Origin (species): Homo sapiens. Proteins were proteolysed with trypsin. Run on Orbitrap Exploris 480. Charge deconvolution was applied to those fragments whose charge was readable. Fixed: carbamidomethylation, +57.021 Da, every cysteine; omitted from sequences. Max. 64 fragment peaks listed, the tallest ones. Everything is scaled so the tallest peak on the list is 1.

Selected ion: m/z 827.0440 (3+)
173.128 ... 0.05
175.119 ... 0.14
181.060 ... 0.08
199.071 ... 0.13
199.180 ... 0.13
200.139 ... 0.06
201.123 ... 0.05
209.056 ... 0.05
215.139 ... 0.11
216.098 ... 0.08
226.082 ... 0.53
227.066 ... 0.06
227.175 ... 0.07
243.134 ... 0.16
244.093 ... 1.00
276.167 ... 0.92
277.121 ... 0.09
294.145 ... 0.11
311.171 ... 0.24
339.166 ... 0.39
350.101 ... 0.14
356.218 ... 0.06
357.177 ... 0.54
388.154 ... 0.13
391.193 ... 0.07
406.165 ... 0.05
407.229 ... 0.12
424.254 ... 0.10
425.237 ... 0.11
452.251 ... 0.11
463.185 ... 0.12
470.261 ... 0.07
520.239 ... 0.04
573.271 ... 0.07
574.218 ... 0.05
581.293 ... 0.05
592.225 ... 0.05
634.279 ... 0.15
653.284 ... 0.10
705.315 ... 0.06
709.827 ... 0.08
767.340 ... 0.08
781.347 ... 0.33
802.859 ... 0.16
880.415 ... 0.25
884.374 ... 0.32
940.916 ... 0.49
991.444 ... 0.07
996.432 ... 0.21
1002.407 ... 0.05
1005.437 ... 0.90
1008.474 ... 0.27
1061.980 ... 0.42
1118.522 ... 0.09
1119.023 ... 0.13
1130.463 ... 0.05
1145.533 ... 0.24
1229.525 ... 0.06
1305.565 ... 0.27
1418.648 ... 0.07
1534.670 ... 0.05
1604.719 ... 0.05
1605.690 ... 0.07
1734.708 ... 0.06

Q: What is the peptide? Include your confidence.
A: ENLIELM[Dioxidation]ADICHQVFNEDTR 90%

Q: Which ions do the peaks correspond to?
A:
175.119,y1
276.167,y2
391.193,y3
520.239,y4
634.279,y5
781.347,y6
880.415,y7
1008.474,y8
1145.533,y9
573.271,y9^2+
1305.565,y10
653.284,y10^2+
1418.648,y11
709.827,y11^2+
767.340,y12^2+
1604.719,y13
802.859,y13^2+
884.374,y14^2+
940.916,y15^2+
1005.437,y16^2+
1061.980,y17^2+
1118.522,y18^2+
244.093,b2
357.177,b3
470.261,b4
991.444,y8-17
996.432,y16-18^2+
226.082,b2-18
227.066,b2-17
339.166,b3-18
452.251,b4-18
581.293,b5-18
216.098,a2
199.180,internal LI-28
215.139,internal IE-28
227.175,internal LI
243.134,internal IE
277.121,internal LM[Dioxidation]
350.101,internal M[Dioxidation]AD
356.218,internal LIE
388.154,internal ELM[Dioxidation]-18
406.165,internal ELM[Dioxidation]
463.185,internal LM[Dioxidation]AD
1119.023,y18^2+ isotope

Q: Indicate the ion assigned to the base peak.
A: Peak at m/z 244.093, assigned b2: the first 2 residues (EN), charge 1+.

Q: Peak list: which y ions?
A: y1, y2, y3, y4, y5, y6, y7, y8, y9, y10, y11, y12, y13, y14, y15, y16, y17 and y18.

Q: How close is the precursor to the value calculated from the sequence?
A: The error is -2.2 ppm, given a calculated m/z of 827.0458.